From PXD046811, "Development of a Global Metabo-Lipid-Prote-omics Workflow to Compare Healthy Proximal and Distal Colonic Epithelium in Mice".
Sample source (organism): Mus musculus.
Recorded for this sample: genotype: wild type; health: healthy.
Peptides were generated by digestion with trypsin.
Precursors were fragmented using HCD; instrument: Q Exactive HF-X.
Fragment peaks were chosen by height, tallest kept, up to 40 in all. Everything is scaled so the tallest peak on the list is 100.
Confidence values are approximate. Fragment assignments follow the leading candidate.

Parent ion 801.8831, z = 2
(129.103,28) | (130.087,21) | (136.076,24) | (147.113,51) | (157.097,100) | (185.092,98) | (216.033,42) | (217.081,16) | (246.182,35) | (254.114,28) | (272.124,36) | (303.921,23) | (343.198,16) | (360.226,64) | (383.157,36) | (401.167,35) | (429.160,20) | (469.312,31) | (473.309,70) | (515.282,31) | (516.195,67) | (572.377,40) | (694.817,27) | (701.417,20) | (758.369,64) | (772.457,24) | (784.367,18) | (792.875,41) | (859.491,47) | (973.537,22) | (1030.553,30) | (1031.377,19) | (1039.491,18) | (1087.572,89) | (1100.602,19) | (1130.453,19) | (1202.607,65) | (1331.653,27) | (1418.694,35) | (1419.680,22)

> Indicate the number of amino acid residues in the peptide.
Number of residues: 16.

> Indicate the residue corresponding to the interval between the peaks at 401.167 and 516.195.
The difference is 115.028, which corresponds to asparagine (N) with deamidation, residue mass 115.027.

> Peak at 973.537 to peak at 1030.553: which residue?
A residue mass of 57.021, that of glycine (G), matches the observed gap of 57.016.

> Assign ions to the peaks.
147.113 = y1, 246.182 = y2, 360.226 = y3, 473.309 = y4, 572.377 = y5, 701.417 = y6, 772.457 = y7, 859.491 = y8, 973.537 = y9, 1030.553 = y10, 1087.572 = y11, 1202.607 = y12, 1331.653 = y13, 758.369 = y15^2, 185.092 = b2, 272.124 = b3, 401.167 = b4, 516.195 = b5, 1130.453 = b12, 129.103 = y1-18, 130.087 = y1-17, 343.198 = y3-17, 254.114 = b3-18, 383.157 = b4-18, 157.097 = a2, 792.875 = p-18^2, 217.081 = int SE, 429.160 = int PSEN[Deamidated]

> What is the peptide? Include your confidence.
SPSEN[Deamidated]GGNSAEVLNVK
Assignment confidence: 99%

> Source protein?
Myosin light chain kinase, smooth muscle (Mylk, Q6PDN3), residues 978 to 993.

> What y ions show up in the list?
y1, y2, y3, y4, y5, y6, y7, y8, y9, y10, y11, y12, y13 and y15.

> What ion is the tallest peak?
What appears at m/z 157.097 is a2, namely the first 2 residues (SP), charge 1+, minus CO.